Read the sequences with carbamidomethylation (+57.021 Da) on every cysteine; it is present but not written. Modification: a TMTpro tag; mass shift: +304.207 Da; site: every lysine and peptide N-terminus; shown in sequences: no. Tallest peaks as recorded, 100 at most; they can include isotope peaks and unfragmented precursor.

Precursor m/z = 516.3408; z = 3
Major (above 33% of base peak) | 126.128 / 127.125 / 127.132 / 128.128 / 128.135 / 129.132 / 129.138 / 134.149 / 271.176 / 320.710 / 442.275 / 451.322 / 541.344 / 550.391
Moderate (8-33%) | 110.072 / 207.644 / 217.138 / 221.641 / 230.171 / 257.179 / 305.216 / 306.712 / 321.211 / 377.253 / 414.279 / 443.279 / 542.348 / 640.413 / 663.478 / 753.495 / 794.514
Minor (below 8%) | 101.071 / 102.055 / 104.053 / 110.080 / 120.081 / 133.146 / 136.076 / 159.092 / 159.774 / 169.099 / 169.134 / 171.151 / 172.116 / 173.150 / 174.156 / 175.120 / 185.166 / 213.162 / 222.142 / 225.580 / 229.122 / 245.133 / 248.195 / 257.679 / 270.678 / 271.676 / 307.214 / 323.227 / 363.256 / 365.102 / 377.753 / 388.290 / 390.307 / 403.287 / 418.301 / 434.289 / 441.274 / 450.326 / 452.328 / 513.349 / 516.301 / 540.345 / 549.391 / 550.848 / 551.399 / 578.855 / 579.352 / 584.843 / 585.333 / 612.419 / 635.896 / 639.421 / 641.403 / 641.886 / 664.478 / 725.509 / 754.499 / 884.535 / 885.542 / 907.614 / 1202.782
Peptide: HVVLMLVK [99%]
Mods: only the fixed ones
Precursor error: +5.2 ppm
Cleavages seen: 7 of 7
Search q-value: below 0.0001
Protein: Cortactin-binding protein 2 (Cttnbp2, B9EJA2)
Species: Mus musculus
Observed mass: 1546.001 Da
What each peak is:
- 104.053: immonium M
- 110.072: immonium H
- 126.128: reporter
- 127.125: reporter
- 127.132: reporter
- 128.128: reporter
- 128.135: reporter
- 129.132: reporter
- 129.138: reporter
- 133.146: reporter
- 134.149: reporter
- 185.166: int. VL-28
- 213.162: int. VL
- 217.138: int. LM-28
- 221.641: b1^2
- 222.142: b1^2 isotope
- 245.133: int. LM
- 271.176: b2^2
- 271.676: b2^2 isotope
- 305.216: tag ion
- 320.710: b3^2
- 321.211: b3^2 isotope
- 377.253: b4^2
- 377.753: b4^2 isotope
- 414.279: a1
- 442.275: b1
- 443.279: b1 isotope
- 451.322: y1
- 452.328: y1 isotope
- 513.349: a2
- 541.344: b2
- 542.348: b2 isotope
- 550.391: y2
- 551.399: y2 isotope
- 612.419: a3
- 640.413: b3
- 663.478: y3
- 664.478: y3 isotope
- 753.495: b4
- 754.499: b4 isotope
- 794.514: y4
- 884.535: b5
- 885.542: b5 isotope

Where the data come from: In terms of species, the sample is from Mus musculus. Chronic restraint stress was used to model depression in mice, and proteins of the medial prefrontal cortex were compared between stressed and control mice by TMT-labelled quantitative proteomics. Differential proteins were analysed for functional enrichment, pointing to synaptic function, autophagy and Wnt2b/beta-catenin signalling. Recorded for this sample: material: medial prefrontal cortex. Digestion protease: trypsin. The mass spectrometer used for acquisition was Orbitrap Fusion Lumos.